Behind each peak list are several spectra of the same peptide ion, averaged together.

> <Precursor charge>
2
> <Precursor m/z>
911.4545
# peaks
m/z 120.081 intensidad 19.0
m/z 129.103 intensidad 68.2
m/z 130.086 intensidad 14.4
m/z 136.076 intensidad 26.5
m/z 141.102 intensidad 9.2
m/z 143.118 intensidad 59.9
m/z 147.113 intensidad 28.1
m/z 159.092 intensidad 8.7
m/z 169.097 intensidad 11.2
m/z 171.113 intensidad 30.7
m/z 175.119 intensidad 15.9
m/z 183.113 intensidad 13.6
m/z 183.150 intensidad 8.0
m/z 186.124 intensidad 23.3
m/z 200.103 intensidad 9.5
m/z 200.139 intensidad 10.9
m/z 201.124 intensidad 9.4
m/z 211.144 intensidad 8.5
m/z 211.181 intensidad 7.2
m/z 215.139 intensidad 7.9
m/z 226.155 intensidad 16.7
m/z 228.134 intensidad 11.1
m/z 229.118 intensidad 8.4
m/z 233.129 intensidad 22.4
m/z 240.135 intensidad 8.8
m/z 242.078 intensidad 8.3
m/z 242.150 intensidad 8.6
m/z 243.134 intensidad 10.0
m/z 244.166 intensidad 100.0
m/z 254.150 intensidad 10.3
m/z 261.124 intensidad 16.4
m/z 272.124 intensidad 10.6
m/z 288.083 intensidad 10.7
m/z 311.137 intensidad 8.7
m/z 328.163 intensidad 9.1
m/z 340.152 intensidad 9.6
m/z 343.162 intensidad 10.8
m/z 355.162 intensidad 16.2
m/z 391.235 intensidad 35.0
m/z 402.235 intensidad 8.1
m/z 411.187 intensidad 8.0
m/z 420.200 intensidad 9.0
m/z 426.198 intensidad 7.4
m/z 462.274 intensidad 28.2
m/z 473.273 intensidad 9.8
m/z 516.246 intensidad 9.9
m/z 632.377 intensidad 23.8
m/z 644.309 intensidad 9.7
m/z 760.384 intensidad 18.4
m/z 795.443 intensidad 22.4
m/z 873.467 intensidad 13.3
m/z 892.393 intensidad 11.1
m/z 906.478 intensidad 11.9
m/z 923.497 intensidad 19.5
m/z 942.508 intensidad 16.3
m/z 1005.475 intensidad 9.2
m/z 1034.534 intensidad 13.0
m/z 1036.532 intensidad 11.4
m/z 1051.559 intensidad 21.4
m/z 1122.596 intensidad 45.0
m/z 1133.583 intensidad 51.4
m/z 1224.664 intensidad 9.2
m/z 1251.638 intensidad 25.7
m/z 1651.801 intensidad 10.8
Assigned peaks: y1 (147.113); y2 (244.166); y3 (391.235); y4 (462.274); y6 (632.377); y7 (795.443); y8 (923.497); y9 (1051.559); y10 (1122.596); y11 (1251.638); y15 (1651.801); b2 (171.113); b3 (228.134); b4 (343.162); y1-18 (129.103); y1-17 (130.086); y2-18 (226.155); y8-17 (906.478); y9-17 (1034.534); a2 (143.118); a3 (200.139); internal AQ (200.103); internal S(+27.99)L-28 (201.124); internal LE-28 (215.139); internal S(+27.99)L (229.118); internal GIA (242.150); internal LE (243.134); internal VGD (272.124); internal GDS(+27.99) (288.083); internal AQQ (328.163); imm(F) (120.081); imm(Y) (136.076)
Assignment: AVGDS(+27.99)LEAQQYGIAFPK
Certainty: confident
Runners-up: none
Theoretical neutral mass: 1820.8945 Da; Matched intensity: 64%; Backbone bonds with an ion: 13 of 16; Taxon: Escherichia coli; Order taken from the database: A1-V2, S5-L6, G12-I13

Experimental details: The sample was taken from Escherichia coli. The method of fragmentation was HCD.